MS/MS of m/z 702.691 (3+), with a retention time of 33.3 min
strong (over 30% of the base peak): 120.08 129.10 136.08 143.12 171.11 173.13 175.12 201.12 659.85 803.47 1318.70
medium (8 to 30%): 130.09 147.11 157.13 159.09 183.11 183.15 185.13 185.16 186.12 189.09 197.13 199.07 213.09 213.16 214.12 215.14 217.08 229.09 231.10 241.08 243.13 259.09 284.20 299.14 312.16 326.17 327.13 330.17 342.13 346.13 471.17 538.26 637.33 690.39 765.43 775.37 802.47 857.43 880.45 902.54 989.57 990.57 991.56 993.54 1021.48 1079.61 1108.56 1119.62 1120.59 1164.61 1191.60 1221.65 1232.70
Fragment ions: 136.08 (immonium Y), 173.13 (a2), 175.12 (y1), 183.11 (b2-H2O), 201.12 (b2), 312.16 (b3-H2O), 326.17 (PLD internal), 330.17 (b3), 346.13 (SEE internal), 538.26 (y4), 637.33 (y5), 659.85 (y11++), 765.43 (y6), 880.45 (y7), 993.54 (y8), 1108.56 (y9), 1221.65 (y10), 1318.70 (y11)
Possible sequences:
1) LSEEETVPLDLDKVEAYR (0.99)
Elemental formula: C92H148N22O34; Calculated monoisotopic mass: 2105.0528 Da; Share of listed intensity explained: 38%; Order not fixed by the main ion series: L1-S2, E4-V7, E15-Y17

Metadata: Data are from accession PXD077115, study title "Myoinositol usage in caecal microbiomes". The biological material was derived from Gallus gallus. Recorded for this sample: material: enrichment culture cell pellet from caecal digesta; treatment: 13C-labelled myo-inositol, 1 mM; dose: 1 mM; time: 8 hour incubation; medium: anaerobic minimal medium, 39 °C. Digestion: trypsin. Run on Q Exactive HF, fragmented with HCD.